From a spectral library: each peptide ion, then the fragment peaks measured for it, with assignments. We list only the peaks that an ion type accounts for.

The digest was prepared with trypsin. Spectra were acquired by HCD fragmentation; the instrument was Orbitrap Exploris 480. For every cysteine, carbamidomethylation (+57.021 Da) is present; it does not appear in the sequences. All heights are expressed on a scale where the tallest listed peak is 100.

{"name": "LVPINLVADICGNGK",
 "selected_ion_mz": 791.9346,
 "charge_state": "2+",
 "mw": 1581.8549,
 "data": [[129.102, 33, "y1-H2O"], [147.112, 21, "y1"], [185.164, 81, "a2"], [213.160, 45, "b2"], [325.186, 70, "PIN internal"], [438.270, 56, "PINL internal"], [535.228, 16, "y5"], [537.339, 26, "b5"], [648.307, 19, "y6"], [677.350, 16, "y13-NH3++"], [685.856, 95, "y13++"], [686.354, 100, "y13++ iso1"], [763.335, 25, "y7"], [834.371, 83, "y8"], [933.442, 76, "y9"], [1046.525, 23, "y10"], [1160.564, 63, "y11"], [1370.708, 40, "y13"]]}
ID confidence: 0.99

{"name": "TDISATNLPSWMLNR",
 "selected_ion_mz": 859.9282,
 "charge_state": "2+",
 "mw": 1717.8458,
 "data": [[217.081, 12, "b2"], [816.416, 15, "b8"], [903.449, 100, "y7"], [1016.535, 18, "y8"], [1130.578, 21, "y9"], [1231.625, 29, "y10"], [1302.656, 14, "y11"], [1389.693, 20, "y12"]]}
ID confidence: 0.99

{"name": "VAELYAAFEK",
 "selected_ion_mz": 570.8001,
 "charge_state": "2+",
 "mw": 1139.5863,
 "data": [[102.055, 38, "immonium E"], [120.080, 91, "immonium F"], [129.102, 100, "y1-H2O"], [136.075, 59, "immonium Y"], [143.117, 86, "a2"], [147.113, 41, "y1"], [171.112, 92, "b2"], [300.155, 34, "b3"], [423.222, 22, "y3"], [494.263, 24, "y4"], [728.352, 62, "y6"], [841.449, 37, "y7"], [970.491, 50, "y8"], [1041.524, 28, "y9"]]}
ID confidence: 0.99